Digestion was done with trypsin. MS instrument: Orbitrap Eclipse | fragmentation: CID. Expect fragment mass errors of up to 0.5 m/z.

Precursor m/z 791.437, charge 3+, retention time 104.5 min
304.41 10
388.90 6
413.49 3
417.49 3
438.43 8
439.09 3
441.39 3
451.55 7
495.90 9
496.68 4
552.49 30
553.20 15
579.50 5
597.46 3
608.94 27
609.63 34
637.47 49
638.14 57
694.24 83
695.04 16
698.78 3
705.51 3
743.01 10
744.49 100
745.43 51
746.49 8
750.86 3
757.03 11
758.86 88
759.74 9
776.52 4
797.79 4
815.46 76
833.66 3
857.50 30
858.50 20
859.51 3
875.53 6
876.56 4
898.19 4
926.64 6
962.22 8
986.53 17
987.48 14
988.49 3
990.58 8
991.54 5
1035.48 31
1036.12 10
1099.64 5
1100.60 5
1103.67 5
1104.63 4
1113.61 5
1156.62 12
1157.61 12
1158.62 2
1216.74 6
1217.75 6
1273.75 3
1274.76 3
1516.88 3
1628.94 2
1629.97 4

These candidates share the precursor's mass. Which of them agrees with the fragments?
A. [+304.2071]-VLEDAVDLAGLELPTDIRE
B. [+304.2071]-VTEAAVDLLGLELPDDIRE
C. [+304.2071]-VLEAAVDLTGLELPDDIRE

B, sequence [+304.2071]-VTEAAVDLLGLELPDDIRE. Looking at matched b and y ions, we get 3 for A, 16 for B and 12 for C.

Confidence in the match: 99%
Fragment matches:
ion	m/z
y(2)	304.41
b(6) 2+	438.43
b(7) 2+	495.90
b(8) 2+	552.49
b(9) 2+	608.94
b(10) 2+	637.47
b(11) 2+	694.24
b(4)	705.51
y(6)	744.49
y(6) isotope	745.43
b(12) 2+	758.86
b(5)	776.52
b(13) 2+	815.46
y(7)	857.50
y(7) isotope	858.50
b(6)	875.53
b(6) isotope	876.56
y(8)	986.53
b(7)	990.58
b(7) isotope	991.54
b(17) 2+	1035.48
y(9)	1099.64
b(8)	1103.67
b(8) isotope	1104.63
y(10)	1156.62
b(9)	1216.74
b(9) isotope	1217.75
b(10)	1273.75
b(10) isotope	1274.76
b(13)	1628.94